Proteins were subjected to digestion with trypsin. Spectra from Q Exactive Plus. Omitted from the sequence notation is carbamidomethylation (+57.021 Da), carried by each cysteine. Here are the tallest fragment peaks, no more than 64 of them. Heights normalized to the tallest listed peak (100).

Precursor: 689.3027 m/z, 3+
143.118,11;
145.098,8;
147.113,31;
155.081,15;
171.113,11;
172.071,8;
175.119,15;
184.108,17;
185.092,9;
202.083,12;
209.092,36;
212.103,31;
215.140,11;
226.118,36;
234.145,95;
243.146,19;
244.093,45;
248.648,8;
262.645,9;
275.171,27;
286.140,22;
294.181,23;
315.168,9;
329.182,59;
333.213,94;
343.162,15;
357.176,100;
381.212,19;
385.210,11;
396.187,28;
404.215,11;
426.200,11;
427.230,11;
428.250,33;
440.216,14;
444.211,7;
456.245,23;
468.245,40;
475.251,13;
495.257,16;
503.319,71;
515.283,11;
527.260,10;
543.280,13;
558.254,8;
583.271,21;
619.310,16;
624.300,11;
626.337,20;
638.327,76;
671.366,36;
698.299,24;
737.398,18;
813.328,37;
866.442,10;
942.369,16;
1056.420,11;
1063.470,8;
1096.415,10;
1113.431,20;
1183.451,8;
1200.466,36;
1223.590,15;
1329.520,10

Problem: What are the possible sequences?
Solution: NKPSPNVESGNEDDDSSFK
Probability: 0.99
Lower-ranked matches: none close

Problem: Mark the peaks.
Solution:
  147.113 y1+ +K
  294.181 y2+ +F
  381.212 y3+ +S
  468.245 y4+ +S
  583.271 y5+ +D
  698.299 y6+ +D
  813.328 y7+ +D
  942.369 y8+ +E
  1056.420 y9+ +N
  1113.431 y10+ +G
  1200.466 y11+ +S
  1329.520 y12+ +E
  243.146 b2+ +NK
  427.230 b4+ +PS
  262.645 b5++ +P
  638.327 b6+ +N
  737.398 b7+ +V
  866.442 b8+ +E
  1096.415 y10-NH3+
  1183.451 y11-NH3+
  226.118 b2-NH3+
  343.162 int NVE
  396.187 int PSPN
  440.216 int PNVE
  495.257 int PSPNV
  624.300 int PSPNVE

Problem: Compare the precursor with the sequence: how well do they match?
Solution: We calculate m/z 689.3030, so the error is -0.5 ppm.